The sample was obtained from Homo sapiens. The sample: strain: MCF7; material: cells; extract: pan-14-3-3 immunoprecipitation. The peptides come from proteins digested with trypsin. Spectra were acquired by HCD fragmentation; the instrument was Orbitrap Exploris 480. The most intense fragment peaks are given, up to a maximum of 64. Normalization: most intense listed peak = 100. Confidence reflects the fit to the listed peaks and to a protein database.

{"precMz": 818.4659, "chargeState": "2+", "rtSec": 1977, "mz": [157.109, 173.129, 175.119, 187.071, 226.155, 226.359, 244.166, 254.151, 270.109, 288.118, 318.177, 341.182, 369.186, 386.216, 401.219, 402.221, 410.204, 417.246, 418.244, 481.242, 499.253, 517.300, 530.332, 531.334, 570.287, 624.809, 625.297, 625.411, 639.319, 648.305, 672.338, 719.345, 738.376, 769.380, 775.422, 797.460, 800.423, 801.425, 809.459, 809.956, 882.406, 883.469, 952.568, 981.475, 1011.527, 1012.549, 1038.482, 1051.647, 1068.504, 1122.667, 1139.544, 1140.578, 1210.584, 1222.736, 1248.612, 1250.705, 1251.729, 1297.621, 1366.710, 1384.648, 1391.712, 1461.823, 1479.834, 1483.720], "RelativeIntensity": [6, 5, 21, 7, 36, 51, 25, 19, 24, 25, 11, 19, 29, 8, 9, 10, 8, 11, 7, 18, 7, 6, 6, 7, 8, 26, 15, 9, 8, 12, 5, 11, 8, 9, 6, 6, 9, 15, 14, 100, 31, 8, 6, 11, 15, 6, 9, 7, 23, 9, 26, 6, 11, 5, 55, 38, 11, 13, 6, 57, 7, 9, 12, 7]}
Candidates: {"RLLLEQGAAVAQPNR": "99%"}
PTMs: none
Molecular formula: C70H122N24O21
Mass error: -2.7 ppm
Bonds covered: 9 of 14
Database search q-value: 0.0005
Source protein: Protein TANC2 (TANC2, Q9HCD6)
Residues: 1051-1065
Precursor neutral mass: 1634.917 Da
Specificity: one end was not made by the enzyme
Peaks accounted for: [(175.119, "y1"), (386.216, "y3"), (883.469, "y9"), (1011.527, "y10"), (1140.578, "y11"), (1479.834, "y14"), (625.411, "b5"), (952.568, "b9"), (1051.647, "b10"), (1122.667, "b11"), (1250.705, "b12"), (1461.823, "b14"), (157.109, "y1-H2O"), (369.186, "y3-NH3"), (738.376, "y7-NH3"), (1222.736, "a12"), (809.459, "precursor-H2O++"), (809.956, "precursor-NH3++")]